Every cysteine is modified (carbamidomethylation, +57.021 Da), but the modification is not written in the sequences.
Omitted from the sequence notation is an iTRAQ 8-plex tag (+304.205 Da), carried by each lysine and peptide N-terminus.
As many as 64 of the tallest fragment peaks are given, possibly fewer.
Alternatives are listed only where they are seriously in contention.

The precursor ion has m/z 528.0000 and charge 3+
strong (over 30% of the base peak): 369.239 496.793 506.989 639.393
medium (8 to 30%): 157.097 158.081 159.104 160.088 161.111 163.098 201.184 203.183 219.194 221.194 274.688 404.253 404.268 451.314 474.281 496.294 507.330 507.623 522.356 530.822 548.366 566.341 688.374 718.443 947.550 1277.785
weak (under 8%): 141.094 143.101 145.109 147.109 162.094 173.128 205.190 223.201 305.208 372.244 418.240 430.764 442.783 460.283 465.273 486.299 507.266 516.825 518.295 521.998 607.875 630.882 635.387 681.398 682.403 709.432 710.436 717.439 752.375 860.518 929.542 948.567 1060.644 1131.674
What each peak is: 451.314 (y1), 522.356 (y2), 860.518 (b6), 430.764 (b6++), 947.550 (b7), 474.281 (b7++), 1060.644 (b8), 530.822 (b8++), 1131.674 (b9), 566.341 (b9++), 496.294 (y8-NH3++), 929.542 (b7-H2O), 465.273 (b7-H2O++), 521.998 (prec-H2O+++)
ID: IRGTGASIAK - probable
PTMs: only the fixed ones
Molecular formula: C55[13C]14H124N20[15N]2O19
Matched intensity: 21%
From protein: 40S ribosomal protein S24 (PTTT1_LOCUS25068, A0A8J9X776)
Observed mass: 1580.978 Da

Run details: Source species: Phaeodactylum tricornutum. Experimental condition: material: cells. The protein sample was treated with trypsin for digestion. The mass spectrometer was LTQ Orbitrap Velos.